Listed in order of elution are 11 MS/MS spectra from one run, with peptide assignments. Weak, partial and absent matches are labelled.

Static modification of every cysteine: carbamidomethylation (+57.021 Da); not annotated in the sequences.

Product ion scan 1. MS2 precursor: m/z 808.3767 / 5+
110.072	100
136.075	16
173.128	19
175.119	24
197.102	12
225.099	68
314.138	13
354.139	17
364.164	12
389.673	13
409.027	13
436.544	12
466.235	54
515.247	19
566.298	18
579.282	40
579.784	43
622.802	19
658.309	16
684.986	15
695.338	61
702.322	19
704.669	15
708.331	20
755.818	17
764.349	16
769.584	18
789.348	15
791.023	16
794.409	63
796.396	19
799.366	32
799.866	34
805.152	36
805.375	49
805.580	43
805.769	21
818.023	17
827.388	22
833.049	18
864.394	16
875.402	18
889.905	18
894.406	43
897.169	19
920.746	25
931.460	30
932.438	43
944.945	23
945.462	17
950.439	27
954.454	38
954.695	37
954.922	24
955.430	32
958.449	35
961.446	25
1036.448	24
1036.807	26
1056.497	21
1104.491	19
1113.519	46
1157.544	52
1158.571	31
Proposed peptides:
  SHEVYRQ(+0.98)QLHGQEQGHHGQEEQGLSPEHVEVYER (30%)
  SHEVYRQQ(+0.98)LHGQEQGHHGQEEQGLSPEHVEVYER (30%)
  SHEVYRQQLHGQ(+0.98)EQGHHGQEEQGLSPEHVEVYER (15%)
  SHEVYRQQLHGQEQ(+0.98)GHHGQEEQGLSPEHVEVYER (10%)
Peaks accounted for for the first candidate: 175.119 [y1+], 566.298 [y4+], 695.338 [y5+], 794.409 [y6+], 931.460 [y7+], 466.235 [y7++], 1157.544 [y9+], 579.282 [y9++], 622.802 [y10++], 708.331 [y18+++], 225.099 [b2+], 354.139 [b3+], 515.247 [b8++], 889.905 [b15++], 958.449 [b16++], 684.986 [b17+++], 875.402 [b22+++], 894.406 [b23+++], 827.388 [y14-H2O++], 197.102 [a2+], 314.138 [internal-SPE], 364.164 [internal-PEH], 110.072 [imm(H)], 136.075 [imm(Y)], 579.784 [y9++ 13C]

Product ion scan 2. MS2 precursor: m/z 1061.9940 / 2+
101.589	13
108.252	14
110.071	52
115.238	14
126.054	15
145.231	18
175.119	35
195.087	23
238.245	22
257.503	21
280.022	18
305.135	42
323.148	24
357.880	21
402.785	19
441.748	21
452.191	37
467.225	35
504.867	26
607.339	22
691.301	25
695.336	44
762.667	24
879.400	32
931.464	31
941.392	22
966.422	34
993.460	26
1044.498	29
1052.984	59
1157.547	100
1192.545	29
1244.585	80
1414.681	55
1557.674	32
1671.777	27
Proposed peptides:
  HGQEEQGLSPEHVEVYER (99%)
Precursor mass error: +0.9 ppm
Bond coverage: 12 of 17
Protein match: Protamine-2 (PRM2, P04554)
Protein's organism: Homo sapiens
Peaks accounted for: 175.119 [y1+], 467.225 [y3+], 695.336 [y5+], 931.464 [y7+], 1157.547 [y9+], 1244.585 [y10+], 1414.681 [y12+], 1671.777 [y14+], 993.460 [y17++], 195.087 [b2+], 323.148 [b3+], 452.191 [b4+], 879.400 [b8+], 966.422 [b9+], 1192.545 [b11+], 1557.674 [b14+], 305.135 [b3-H2O+], 1052.984 [precursor-H2O++], 110.071 [imm(H)]

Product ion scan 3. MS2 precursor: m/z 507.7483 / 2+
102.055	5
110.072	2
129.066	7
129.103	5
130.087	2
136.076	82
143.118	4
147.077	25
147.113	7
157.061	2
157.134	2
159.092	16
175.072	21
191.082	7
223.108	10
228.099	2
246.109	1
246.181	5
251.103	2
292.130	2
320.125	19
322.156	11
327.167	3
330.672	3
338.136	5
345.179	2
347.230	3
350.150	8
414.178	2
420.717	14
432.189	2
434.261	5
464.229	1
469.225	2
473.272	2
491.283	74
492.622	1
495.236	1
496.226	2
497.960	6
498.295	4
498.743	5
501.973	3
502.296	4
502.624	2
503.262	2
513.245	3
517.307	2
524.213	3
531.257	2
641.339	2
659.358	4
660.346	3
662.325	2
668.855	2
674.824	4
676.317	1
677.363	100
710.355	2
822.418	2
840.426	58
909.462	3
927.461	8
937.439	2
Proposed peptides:
  SSYWGSTVK (99%)
Precursor mass error: +0.2 ppm
Bond coverage: 8 of 8
Protein match: Chymotrypsin-like elastase family member 1 (CELA1, Q9UNI1)
Protein's organism: Homo sapiens
Peaks accounted for: 147.113 [y1+], 246.181 [y2+], 347.230 [y3+], 434.261 [y4+], 491.283 [y5+], 677.363 [y6+], 840.426 [y7+], 420.717 [y7++], 927.461 [y8+], 464.229 [y8++], 175.072 [b2+], 338.136 [b3+], 524.213 [b4+], 129.103 [y1-H2O+], 130.087 [y1-NH3+], 473.272 [y5-H2O+], 659.358 [y6-H2O+], 330.672 [y6-NH3++], 822.418 [y7-H2O+], 157.061 [b2-H2O+], 320.125 [b3-H2O+], 147.077 [a2+], 498.743 [precursor-H2O++], 223.108 [internal-SY-CO], 228.099 [internal-GST-H2O], 246.109 [internal-GST], 251.103 [internal-SY], 322.156 [internal-YW-CO], 345.179 [internal-GSTV], 350.150 [internal-YW], 432.189 [internal-WGST], 136.076 [imm(Y)], 159.092 [imm(W)]

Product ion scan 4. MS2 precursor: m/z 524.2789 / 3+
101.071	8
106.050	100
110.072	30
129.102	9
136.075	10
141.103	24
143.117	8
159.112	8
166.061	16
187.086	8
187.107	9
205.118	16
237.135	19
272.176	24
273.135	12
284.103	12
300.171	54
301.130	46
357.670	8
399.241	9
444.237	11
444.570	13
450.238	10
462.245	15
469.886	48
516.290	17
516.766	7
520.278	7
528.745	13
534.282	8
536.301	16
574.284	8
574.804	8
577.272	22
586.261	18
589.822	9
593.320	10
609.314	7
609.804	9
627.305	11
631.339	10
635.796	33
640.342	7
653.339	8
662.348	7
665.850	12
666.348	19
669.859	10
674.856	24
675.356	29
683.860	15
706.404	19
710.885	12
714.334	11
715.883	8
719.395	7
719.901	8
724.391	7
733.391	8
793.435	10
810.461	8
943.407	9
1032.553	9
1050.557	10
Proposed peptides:
  LWVHGLSKEQTSVS (99%)
Precursor mass error: -0.1 ppm
Bond coverage: 11 of 13
Protein match: Semenogelin-1 (SEMG1, P04279)
Protein's organism: Homo sapiens
Peaks accounted for: 106.050 [y1+], 205.118 [y2+], 300.171 [b2+], 399.241 [b3+], 536.301 [b4+], 593.320 [b5+], 706.404 [b6+], 793.435 [b7+], 1050.557 [b9+], 589.822 [b10++], 640.342 [b11++], 683.860 [b12++], 733.391 [b13++], 187.107 [y2-H2O+], 1032.553 [b9-H2O+], 631.339 [b11-H2O++], 674.856 [b12-H2O++], 675.356 [b12-NH3++], 724.391 [b13-H2O++], 272.176 [a2+], 237.135 [internal-VH], 101.071 [imm(Q)], 110.072 [imm(H)]

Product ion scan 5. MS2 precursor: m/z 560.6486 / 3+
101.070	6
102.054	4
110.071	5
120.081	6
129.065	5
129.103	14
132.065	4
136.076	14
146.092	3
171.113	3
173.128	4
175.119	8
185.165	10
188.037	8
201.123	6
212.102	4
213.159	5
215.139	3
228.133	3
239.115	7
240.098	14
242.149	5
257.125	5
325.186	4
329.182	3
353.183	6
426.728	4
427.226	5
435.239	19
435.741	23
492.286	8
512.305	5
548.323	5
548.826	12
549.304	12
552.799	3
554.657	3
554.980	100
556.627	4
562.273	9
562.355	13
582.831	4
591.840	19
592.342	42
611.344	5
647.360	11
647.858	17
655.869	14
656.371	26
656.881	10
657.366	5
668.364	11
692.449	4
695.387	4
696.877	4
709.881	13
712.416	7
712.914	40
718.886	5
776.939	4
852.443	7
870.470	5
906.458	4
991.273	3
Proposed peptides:
  QQLQSLIPNNNVRR (90%)
Precursor mass error: +0.8 ppm
Bond coverage: 6 of 13
Peaks accounted for: 175.119 [y1+], 435.239 [y7++], 548.323 [y9++], 591.840 [y10++], 655.869 [y11++], 712.416 [y12++], 257.125 [b2+], 852.443 [y7-NH3+], 426.728 [y7-NH3++], 582.831 [y10-H2O++], 647.360 [y11-NH3++], 239.115 [b2-H2O+], 240.098 [b2-NH3+], 353.183 [b3-NH3+], 101.070 [a1+], 325.186 [internal-IPN], 329.182 [internal-LQS], 427.226 [y7-NH3++ 13C], 647.858 [y11-NH3++ 13C]

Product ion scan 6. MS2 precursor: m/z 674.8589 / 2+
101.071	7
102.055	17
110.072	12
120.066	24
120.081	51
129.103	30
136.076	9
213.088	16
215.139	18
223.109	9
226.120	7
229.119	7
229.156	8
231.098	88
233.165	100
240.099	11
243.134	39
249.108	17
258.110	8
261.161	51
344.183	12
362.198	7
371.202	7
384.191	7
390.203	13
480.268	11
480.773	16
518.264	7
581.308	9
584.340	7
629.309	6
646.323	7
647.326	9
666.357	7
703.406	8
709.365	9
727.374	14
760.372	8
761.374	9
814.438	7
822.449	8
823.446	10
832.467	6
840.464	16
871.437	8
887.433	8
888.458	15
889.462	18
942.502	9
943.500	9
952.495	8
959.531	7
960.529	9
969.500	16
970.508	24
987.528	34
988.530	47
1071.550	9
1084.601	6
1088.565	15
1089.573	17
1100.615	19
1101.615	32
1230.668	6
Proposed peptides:
  FLEQQNKVLET (99%)
Precursor mass error: -0.1 ppm
Bond coverage: 9 of 10
Peaks accounted for: 120.066 [y1+], 249.108 [y2+], 362.198 [y3+], 703.406 [y6+], 959.531 [y8+], 480.268 [y8++], 1088.565 [y9+], 261.161 [b2+], 390.203 [b3+], 518.264 [b4+], 646.323 [b5+], 760.372 [b6+], 888.458 [b7+], 987.528 [b8+], 1100.615 [b9+], 102.055 [y1-H2O+], 231.098 [y2-H2O+], 344.183 [y3-H2O+], 814.438 [y7-NH3+], 942.502 [y8-NH3+], 1071.550 [y9-NH3+], 871.437 [b7-NH3+], 969.500 [b8-H2O+], 970.508 [b8-NH3+], 233.165 [a2+], 666.357 [precursor-NH3++], 215.139 [internal-LE-CO], 240.099 [internal-EQ-H2O], 243.134 [internal-LE], 258.110 [internal-EQ], 101.071 [imm(Q)], 120.081 [imm(F)], 943.500 [y8-NH3+ 13C], 1089.573 [y9+ 13C]

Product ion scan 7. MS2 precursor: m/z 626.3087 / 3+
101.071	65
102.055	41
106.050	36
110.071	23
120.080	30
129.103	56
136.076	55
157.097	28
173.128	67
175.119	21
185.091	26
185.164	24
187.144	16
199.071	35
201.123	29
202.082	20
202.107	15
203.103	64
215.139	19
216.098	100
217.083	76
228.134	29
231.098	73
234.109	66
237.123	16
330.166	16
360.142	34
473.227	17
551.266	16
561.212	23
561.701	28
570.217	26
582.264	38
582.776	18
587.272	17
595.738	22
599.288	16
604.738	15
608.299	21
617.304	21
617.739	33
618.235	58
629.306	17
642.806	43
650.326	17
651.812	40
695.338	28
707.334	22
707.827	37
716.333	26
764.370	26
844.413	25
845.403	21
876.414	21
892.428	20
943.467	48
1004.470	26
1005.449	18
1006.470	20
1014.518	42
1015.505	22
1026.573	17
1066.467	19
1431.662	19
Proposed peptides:
  TEELNKEVASNSELVQS (99%)
Precursor mass error: -1.0 ppm
Bond coverage: 13 of 16
Protein match: Keratin, type I cytoskeletal 16 (KRT16, P08779)
Protein's organism: Homo sapiens
Peaks accounted for: 106.050 [y1+], 234.109 [y2+], 231.098 [b2+], 360.142 [b3+], 473.227 [b4+], 587.272 [b5+], 844.413 [b7+], 943.467 [b8+], 1014.518 [b9+], 551.266 [b10++], 608.299 [b11++], 651.812 [b12++], 1431.662 [b13+], 716.333 [b13++], 216.098 [y2-H2O+], 217.083 [y2-NH3+], 845.403 [y8-H2O+], 1015.505 [y10-H2O+], 599.288 [b11-H2O++], 642.806 [b12-H2O++], 707.334 [b13-H2O++], 707.827 [b13-NH3++], 764.370 [b14-NH3++], 203.103 [a2+], 202.082 [internal-SN], 228.134 [internal-LN], 330.166 [internal-SEL], 101.071 [imm(Q)], 102.055 [imm(E)]

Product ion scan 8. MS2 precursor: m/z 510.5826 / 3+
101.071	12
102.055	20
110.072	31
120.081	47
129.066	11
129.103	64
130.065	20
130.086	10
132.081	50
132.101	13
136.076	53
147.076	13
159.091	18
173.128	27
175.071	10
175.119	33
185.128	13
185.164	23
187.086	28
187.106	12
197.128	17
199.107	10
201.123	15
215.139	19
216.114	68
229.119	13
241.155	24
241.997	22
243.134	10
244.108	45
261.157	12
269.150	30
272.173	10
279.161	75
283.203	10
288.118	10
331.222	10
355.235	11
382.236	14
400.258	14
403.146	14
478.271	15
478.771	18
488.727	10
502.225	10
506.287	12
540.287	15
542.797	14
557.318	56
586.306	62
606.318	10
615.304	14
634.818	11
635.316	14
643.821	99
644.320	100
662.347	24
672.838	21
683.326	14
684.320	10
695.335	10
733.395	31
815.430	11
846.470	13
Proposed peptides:
  GWDSEALVDPERR (99%)
Precursor mass error: -0.7 ppm
Bond coverage: 7 of 12
Protein match: Protein CFAP144P1 (CFAP144P1, Q6ZVS7)
Protein's organism: Homo sapiens
Peaks accounted for: 175.119 [y1+], 331.222 [y2+], 557.318 [y4+], 279.161 [y4++], 478.271 [y8++], 542.797 [y9++], 586.306 [y10++], 643.821 [y11++], 244.108 [b2+], 540.287 [y4-NH3+], 634.818 [y11-H2O++], 635.316 [y11-NH3++], 216.114 [a2+], 288.118 [internal-SEA], 403.146 [internal-DSEA], 102.055 [imm(E)], 159.091 [imm(W)], 478.771 [y8++ 13C], 644.320 [y11++ 13C]

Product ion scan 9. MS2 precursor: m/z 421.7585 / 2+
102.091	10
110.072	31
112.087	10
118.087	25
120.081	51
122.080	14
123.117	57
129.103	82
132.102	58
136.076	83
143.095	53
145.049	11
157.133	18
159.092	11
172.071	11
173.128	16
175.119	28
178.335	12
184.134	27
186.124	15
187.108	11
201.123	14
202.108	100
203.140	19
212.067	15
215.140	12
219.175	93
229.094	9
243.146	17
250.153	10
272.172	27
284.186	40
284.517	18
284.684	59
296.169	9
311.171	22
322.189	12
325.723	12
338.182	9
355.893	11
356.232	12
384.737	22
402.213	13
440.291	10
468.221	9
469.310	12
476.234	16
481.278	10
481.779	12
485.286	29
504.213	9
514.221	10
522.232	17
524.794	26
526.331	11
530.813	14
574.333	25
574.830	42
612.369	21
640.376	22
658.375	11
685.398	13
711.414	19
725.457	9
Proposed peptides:
  GKGILGNAI (90%)
Precursor mass error: +0.3 ppm
Bond coverage: 7 of 8
Protein match: Phospholipid hydroperoxide glutathione peroxidase GPX4 (GPX4, P36969)
Protein's organism: Homo sapiens
Peaks accounted for: 132.102 [y1+], 203.140 [y2+], 186.124 [b2+], 243.146 [b3+], 356.232 [b4+], 469.310 [b5+], 526.331 [b6+], 640.376 [b7+], 711.414 [b8+], 384.737 [y8-NH3++]

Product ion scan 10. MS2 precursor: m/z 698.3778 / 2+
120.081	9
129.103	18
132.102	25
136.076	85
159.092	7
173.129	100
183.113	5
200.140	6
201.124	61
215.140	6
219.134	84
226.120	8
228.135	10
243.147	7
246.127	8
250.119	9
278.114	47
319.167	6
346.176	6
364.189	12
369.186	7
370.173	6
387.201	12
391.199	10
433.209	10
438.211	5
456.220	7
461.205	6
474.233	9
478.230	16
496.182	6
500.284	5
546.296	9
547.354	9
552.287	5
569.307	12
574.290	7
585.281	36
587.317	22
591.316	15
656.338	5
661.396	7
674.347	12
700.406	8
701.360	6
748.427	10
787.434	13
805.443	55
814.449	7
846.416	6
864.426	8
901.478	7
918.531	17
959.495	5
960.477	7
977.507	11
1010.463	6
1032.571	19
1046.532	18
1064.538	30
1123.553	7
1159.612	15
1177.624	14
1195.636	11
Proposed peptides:
  SLYNLGSNKSISI (99%)
Precursor mass error: +0.4 ppm
Bond coverage: 10 of 12
Protein match: Keratin, type II cytoskeletal 2 oral (KRT76, Q01546)
Protein's organism: Homo sapiens
Peaks accounted for: 132.102 [y1+], 219.134 [y2+], 661.396 [y6+], 748.427 [y7+], 805.443 [y8+], 918.531 [y9+], 1032.571 [y10+], 1195.636 [y11+], 201.124 [b2+], 364.189 [b3+], 478.230 [b4+], 591.316 [b5+], 977.507 [b9+], 1064.538 [b10+], 1177.624 [b11+], 787.434 [y8-H2O+], 183.113 [b2-H2O+], 346.176 [b3-H2O+], 461.205 [b4-NH3+], 574.290 [b5-NH3+], 959.495 [b9-H2O+], 960.477 [b9-NH3+], 1046.532 [b10-H2O+], 1159.612 [b11-H2O+], 173.129 [a2+], 200.140 [internal-NL-CO], 228.135 [internal-NL], 243.147 [internal-NK], 250.119 [internal-YN-CO], 278.114 [internal-YN], 387.201 [internal-GSNK], 391.199 [internal-LYN], 136.076 [imm(Y)]

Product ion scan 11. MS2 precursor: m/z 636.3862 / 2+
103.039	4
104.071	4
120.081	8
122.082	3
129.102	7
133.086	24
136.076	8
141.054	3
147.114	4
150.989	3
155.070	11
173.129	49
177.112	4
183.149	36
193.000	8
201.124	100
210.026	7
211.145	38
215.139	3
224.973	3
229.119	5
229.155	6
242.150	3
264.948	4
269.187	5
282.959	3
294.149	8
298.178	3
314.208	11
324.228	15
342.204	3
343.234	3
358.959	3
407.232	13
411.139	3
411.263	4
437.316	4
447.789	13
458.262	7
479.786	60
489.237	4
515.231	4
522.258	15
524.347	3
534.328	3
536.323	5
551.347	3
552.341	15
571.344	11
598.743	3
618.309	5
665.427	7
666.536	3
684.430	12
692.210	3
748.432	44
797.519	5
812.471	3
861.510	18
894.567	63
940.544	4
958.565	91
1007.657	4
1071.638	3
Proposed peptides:
  SLIPLILDLM(+15.99)K (99%)
Precursor mass error: +0.6 ppm
Bond coverage: 8 of 10
Protein match: Sperm acrosome-associated protein 9 (SPACA9, Q96E40)
Protein's organism: Homo sapiens
Peaks accounted for: 147.114 [y1+], 294.149 [y2+], 407.232 [y3+], 522.258 [y4+], 748.432 [y6+], 861.510 [y7+], 958.565 [y8+], 479.786 [y8++], 1071.638 [y9+], 536.323 [y9++], 201.124 [b2+], 314.208 [b3+], 411.263 [b4+], 524.347 [b5+], 129.102 [y1-H2O+], 343.234 [y3-CH4SO+], 458.262 [y4-CH4SO+], 571.344 [y5-CH4SO+], 618.309 [y5-NH3+], 684.430 [y6-CH4SO+], 797.519 [y7-CH4SO+], 894.567 [y8-CH4SO+], 940.544 [y8-H2O+], 447.789 [y8-CH4SO++], 1007.657 [y9-CH4SO+], 173.129 [a2+], 183.149 [internal-IP-CO], 211.145 [internal-IP], 229.119 [internal-LD], 324.228 [internal-LIP], 342.204 [internal-ILD], 437.316 [internal-LIPL], 489.237 [internal-LDLM(+15.99)], 552.341 [internal-PLILD], 665.427 [internal-PLILDL]

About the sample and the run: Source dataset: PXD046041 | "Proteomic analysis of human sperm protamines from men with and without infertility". The origin of the sample is Homo sapiens. Conditions of this sample: material: sperm; extract: acid-extracted protamines, gel bands of protamine 1 and 2. The peptides come from proteins digested with trypsin. The data come from Orbitrap Fusion Lumos.